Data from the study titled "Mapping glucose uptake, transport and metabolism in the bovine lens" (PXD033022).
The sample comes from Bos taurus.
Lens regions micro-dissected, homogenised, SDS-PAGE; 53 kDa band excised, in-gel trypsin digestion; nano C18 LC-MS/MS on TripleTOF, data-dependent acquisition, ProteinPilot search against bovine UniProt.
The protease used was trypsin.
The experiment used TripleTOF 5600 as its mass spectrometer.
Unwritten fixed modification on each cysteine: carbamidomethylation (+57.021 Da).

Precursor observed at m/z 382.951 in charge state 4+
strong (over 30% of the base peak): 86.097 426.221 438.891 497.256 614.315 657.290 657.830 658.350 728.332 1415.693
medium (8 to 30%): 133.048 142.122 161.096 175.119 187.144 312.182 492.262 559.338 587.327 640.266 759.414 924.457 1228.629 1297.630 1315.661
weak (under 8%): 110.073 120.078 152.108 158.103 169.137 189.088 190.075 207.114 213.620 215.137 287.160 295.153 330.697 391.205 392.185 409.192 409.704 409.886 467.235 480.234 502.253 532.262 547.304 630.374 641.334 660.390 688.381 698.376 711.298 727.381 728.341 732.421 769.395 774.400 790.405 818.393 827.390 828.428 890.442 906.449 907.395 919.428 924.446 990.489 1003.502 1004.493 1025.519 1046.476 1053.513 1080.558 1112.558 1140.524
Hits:
1. LTSFRPVACANHR - firm, 99%
PTMs: only the fixed ones
Protein match: Beta-crystallin A4 (CRYBA4, P11842)
Location: 105-117
Taxon: Bos taurus
Observed mass: 1527.775 Da
Order not fixed by the main ion series: none
Peak labels: 86.097 (immonium L/I) | 110.073 (immonium H) | 175.119 (y1) | 187.144 (a2) | 189.088 (internal TS) | 215.137 (b2) | 295.153 (y2-NH3) | 312.182 (y2) | 409.192 (y3-NH3) | 426.221 (y3) | 438.891 (y11+++) | 480.234 (y4-NH3) | 497.256 (y4) | 532.262 (y9-NH3++) | 587.327 (b5-H2O) | 614.315 (y10++) | 640.266 (y5-NH3) | 657.290 (y5) | 657.830 (y11++) | 711.298 (y6-NH3) | 728.332 (y6) | 827.390 (y7) | 924.446 (y8) | 1080.558 (y9) | 1297.630 (y11-NH3) | 1415.693 (y12)